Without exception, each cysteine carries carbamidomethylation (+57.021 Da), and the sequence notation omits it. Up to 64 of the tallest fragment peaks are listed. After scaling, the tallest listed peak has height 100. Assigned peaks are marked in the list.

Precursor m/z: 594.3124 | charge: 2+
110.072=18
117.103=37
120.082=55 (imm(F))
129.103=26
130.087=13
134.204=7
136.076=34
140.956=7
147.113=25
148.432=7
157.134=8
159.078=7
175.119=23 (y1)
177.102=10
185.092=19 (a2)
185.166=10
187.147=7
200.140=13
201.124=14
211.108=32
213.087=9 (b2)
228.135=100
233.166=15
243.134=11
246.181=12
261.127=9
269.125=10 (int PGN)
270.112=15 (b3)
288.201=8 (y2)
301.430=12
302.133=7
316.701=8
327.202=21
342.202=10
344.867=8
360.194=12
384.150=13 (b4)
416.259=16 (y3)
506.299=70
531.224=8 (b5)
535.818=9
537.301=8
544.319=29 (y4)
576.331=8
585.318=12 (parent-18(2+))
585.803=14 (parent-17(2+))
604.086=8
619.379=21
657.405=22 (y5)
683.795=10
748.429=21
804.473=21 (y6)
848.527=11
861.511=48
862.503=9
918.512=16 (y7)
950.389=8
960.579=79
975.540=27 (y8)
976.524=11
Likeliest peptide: DPGNFLQQLR
Conf.: almost certain, 99%
Theoretical neutral mass: 1186.6095 Da | Error: +0.7 ppm | Explained intensity: 28% | Cleavages seen: 8 of 9 | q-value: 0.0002 | From protein: Prohibitin-2a isoform X1 (phb2a, A0AC58GFD7) | Location: 5-14

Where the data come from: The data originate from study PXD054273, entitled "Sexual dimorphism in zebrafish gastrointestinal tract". Species: Danio rerio. Sample details: material: gastrointestinal tract. The digesting enzyme was trypsin. Fragmentation: HCD; instrument: Q Exactive HF.